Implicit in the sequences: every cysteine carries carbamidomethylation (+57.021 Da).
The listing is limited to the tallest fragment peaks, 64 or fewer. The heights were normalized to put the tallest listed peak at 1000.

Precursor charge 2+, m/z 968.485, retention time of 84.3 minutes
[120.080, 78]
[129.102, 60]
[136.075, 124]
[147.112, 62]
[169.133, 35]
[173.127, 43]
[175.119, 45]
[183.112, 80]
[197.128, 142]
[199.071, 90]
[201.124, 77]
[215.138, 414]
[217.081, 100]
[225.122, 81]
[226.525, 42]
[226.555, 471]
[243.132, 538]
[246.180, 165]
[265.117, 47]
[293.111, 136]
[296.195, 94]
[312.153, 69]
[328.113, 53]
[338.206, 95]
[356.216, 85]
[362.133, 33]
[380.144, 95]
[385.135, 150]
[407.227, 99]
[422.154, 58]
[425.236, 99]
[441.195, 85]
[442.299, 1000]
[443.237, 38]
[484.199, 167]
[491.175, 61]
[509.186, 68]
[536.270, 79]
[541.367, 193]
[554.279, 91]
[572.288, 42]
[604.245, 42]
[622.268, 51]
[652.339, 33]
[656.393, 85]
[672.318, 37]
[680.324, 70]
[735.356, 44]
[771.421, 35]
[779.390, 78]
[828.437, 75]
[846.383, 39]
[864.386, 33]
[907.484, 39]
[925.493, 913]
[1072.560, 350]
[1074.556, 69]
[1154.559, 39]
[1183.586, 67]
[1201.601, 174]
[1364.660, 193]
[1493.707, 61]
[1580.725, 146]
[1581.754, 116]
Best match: ELLSEYEFPGDDVPVVK, 0.99
Formula: C89H134N18O30; Calculated mass: 1934.9513 Da; Intensity explained: 82%; Bonds covered: 14 of 16; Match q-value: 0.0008; Measured neutral mass: 1934.955 Da
Matched peaks: 442.299: y4; 925.493: y9; 243.132: b2; 215.138: a2; 1072.560: y10; 541.367: y5; 1364.660: y12; 1201.601: y11; 484.199: internal-PGDDV; 246.180: y2; 385.135: internal-PGDD; 1580.725: y14; 197.128: internal-VP; 293.111: internal-EY; 136.075: Y immonium; 217.081: internal-SE; 425.236: b4-18; 380.144: internal-SEY; 338.206: b3-18; 296.195: internal-VPV; 554.279: b5-18; 199.071: internal-SE-18; 356.216: b3; 656.393: y6; 225.122: b2-18; 183.112: internal-LS-18; 120.080: F immonium; 201.124: internal-LS; 828.437: y8; 312.153: internal-DVP; 509.186: internal-SEYE; 1183.586: y11-18; 147.112: y1; 1493.707: y13; 129.102: y1-18; 422.154: internal-EYE; 265.117: internal-EY-28; 735.356: b6; 173.127: internal-LS-28; 572.288: b5; 907.484: y9-18; 846.383: b7-18; 771.421: y7; 169.133: internal-VP-28; 864.386: b7; 362.133: internal-SEY-18

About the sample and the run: Sample details: material: tomb wall material. Enzyme: trypsin. Instrument used: Orbitrap Exploris 480.